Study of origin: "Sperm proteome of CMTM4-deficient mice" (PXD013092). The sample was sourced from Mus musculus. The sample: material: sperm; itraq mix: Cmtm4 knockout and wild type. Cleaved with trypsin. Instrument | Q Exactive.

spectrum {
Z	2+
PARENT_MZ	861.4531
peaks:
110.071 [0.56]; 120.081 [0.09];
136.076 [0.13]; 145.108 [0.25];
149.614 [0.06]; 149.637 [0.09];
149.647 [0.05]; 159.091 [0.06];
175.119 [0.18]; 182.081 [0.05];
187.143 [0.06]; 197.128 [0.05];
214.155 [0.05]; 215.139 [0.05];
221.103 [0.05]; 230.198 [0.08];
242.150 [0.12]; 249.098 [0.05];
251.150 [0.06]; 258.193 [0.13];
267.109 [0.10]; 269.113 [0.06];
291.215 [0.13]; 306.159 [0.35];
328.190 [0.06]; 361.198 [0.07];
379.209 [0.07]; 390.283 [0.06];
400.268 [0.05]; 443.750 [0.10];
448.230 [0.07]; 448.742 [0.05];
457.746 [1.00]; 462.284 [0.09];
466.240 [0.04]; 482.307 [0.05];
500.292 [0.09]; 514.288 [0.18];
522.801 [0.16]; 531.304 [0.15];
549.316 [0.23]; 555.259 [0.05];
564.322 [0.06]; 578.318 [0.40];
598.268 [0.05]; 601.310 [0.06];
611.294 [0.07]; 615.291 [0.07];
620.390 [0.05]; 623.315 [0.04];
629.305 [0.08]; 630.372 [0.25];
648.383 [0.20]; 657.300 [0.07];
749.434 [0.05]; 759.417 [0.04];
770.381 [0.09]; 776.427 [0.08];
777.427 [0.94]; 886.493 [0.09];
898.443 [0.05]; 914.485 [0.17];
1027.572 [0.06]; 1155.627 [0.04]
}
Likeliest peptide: [iTRAQ4plex]-LFGSVEHLQLANSY
Confidence: firm
Calculated mass: 1720.8906 Da | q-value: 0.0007 | Protein match: Lipase maturation factor 2 (Lmf2, Q8C3X8) | Species: Mus musculus | Neutral mass: 1720.892 Da | Stretches of unproven order: F2-G3, L10-N12
Identified fragments: H immonium at 110.07, F immonium at 120.08, Y immonium at 136.08, intact tag at 145.11, y1 at 182.08, internal LQ-28 at 214.16, a1 at 230.20, internal LQ at 242.15, internal EH-18 at 249.10, internal HL at 251.15, b1 at 258.19, internal EH at 267.11, y2 at 269.11, internal HLQ at 379.21, b7-18(2+) at 448.74, b7(2+) at 457.75, b3 at 462.28, b8(2+) at 514.29, b4-18 at 531.30, b4 at 549.32, b9(2+) at 578.32, a5 at 620.39, b5-18 at 630.37, b5 at 648.38, a6 at 749.43, b6-18 at 759.42, b6 at 777.43, a7 at 886.49, b7 at 914.49, b8 at 1027.57, b9 at 1155.63